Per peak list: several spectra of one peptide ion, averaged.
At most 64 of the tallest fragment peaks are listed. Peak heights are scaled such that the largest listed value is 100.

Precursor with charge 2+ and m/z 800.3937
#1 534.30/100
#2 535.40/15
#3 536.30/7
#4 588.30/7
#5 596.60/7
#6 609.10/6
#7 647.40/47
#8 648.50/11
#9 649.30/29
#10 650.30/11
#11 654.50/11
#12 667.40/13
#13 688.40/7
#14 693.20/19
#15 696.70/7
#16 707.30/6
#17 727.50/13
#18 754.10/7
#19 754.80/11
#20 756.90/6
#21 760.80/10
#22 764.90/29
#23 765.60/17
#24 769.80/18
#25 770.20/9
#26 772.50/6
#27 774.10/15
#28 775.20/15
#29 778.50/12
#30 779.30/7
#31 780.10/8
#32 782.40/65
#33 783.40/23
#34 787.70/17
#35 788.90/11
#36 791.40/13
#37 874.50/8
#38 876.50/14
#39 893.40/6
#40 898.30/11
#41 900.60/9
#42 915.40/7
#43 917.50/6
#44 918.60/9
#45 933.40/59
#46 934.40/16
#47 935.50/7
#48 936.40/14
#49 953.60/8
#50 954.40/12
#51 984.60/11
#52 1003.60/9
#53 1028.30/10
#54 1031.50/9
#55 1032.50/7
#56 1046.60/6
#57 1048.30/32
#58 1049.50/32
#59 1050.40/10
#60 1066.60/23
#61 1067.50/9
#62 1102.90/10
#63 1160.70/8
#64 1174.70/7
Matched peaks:
ion	m/z
y4+	534.30
y5+	647.40
y7+	876.50
y8+	933.40
y9+	1046.60
y10+	1160.70
y11++	654.50
b5+	667.40
b8+	953.60
b9+	1066.60
b5-H2O+	649.30
b6-NH3+	707.30
b8-NH3+	936.40
b9-NH3+	1049.50
precursor-H2O++	791.40
y4+ M+1	535.40
y5+ M+1	648.50
y8+ M+1	934.40
b9-NH3+ M+1	1050.40
b9+ M+1	1067.50
Candidate sequences:
1. EYFNLGTQLPFDR (confidence 0.99)
PTMs: none
Elemental formula: C74H106N18O22
Matched intensity: 45%
Bonds covered: 7 of 12
Source protein: 1,3-beta-glucan synthase component bgs1 (bgs1, Q10287)
Protein's organism: Schizosaccharomyces pombe
Order taken from the database: E1-Y2, T7-Q8, P10-R13

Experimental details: The sample material stems from Schizosaccharomyces pombe. Fragmentation was done with CID. MS2 resolution: low (0.5 m/z tolerance).